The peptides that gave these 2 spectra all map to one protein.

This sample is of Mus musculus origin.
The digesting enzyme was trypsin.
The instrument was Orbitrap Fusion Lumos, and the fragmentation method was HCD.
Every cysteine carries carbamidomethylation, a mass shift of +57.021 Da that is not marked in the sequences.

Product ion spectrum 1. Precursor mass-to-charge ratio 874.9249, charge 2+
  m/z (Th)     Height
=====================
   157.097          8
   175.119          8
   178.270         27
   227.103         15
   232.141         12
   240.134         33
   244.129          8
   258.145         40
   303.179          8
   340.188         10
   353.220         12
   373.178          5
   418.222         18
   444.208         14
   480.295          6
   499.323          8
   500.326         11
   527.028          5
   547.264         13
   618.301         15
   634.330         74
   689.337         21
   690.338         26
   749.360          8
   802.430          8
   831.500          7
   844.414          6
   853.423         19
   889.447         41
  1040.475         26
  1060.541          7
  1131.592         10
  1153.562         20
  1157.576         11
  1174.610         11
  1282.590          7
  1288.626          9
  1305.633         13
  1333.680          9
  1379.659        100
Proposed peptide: SGVEAMNK[Carbamyl]SLAAEWGR
Match confidence: 90%
What each peak is:
ion	m/z
y1	175.119
y2	232.141
b3	244.129
b4	373.178
y3	418.222
b5	444.208
y4	547.264
y5	618.301
y6	689.337
y7	802.430
y8	889.447
y9	1060.541
y10-NH3	1157.576
y10	1174.610
y11-NH3	1288.626
y11	1305.633

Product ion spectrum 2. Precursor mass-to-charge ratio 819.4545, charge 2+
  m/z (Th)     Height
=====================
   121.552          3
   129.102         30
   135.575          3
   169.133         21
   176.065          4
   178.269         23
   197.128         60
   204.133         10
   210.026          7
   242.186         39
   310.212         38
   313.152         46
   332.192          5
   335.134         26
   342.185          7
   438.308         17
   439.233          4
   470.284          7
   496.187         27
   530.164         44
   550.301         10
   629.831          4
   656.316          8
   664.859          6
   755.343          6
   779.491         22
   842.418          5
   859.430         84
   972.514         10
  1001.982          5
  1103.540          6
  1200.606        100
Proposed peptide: PVLKPMLPPDAFQGK
Match confidence: 99%
What each peak is:
ion	m/z
y1-H2O	129.102
a2	169.133
b2	197.128
y2	204.133
internal-LK	242.186
b3	310.212
y3	332.192
internal-PML	342.185
b4	438.308
y5	550.301
y12++	664.859
b7	779.491
y8	859.430
y9	972.514
y11	1200.606

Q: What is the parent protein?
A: 2,4-dienoyl-CoA reductase [(3E)-enoyl-CoA-producing], mitochondrial (Decr1, Q9CQ62).

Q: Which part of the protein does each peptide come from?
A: PVLKPMLPPDAFQGK (46-60), SGVEAMNKSLAAEWGR (215-230).

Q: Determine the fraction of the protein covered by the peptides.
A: That is 31 of 335 residues, so 9%.